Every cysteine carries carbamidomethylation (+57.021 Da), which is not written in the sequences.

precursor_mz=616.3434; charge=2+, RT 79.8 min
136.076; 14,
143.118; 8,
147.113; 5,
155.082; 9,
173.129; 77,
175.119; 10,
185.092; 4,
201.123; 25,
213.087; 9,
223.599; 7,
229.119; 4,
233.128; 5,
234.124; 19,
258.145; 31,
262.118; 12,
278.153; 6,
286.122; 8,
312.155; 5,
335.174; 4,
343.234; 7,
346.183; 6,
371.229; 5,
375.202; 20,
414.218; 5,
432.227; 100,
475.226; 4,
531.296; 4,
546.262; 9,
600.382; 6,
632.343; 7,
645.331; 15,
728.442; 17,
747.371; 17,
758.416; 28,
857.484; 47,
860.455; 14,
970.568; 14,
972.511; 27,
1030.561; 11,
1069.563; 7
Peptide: NFLVIVAENGR 99%
Theoretical neutral mass: 1230.6721 Da | Explained intensity: 29% | Cleavages seen: 8 of 10 | Protein match: ATP synthase subunit O, mitochondrial (KK1_029483, A0A151S217) | Location: 30-40 | Observed mass: 1230.672 Da
Fragment annotation: [(175.119, "y1"), (346.183, "y3"), (475.226, "y4"), (546.262, "y5"), (645.331, "y6"), (758.416, "y7"), (857.484, "y8"), (970.568, "y9"), (262.118, "b2"), (375.202, "b3"), (234.124, "a2")]
Apparently also in the isolation window: SIGLIDTVPGMK [z=2] - y1 147.113, b2 201.123, b3 258.145, y2 278.153, y3 335.174, b4 371.229, y4 432.227, y5 531.296, y6 632.343, y7 747.371, y8 860.455, y10 1030.561

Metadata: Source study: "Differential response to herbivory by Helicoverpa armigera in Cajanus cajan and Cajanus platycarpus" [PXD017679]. This one is from Cajanus cajan. Recorded for this sample: material: leaf. The protease used was trypsin. MS instrument: Q Exactive HF.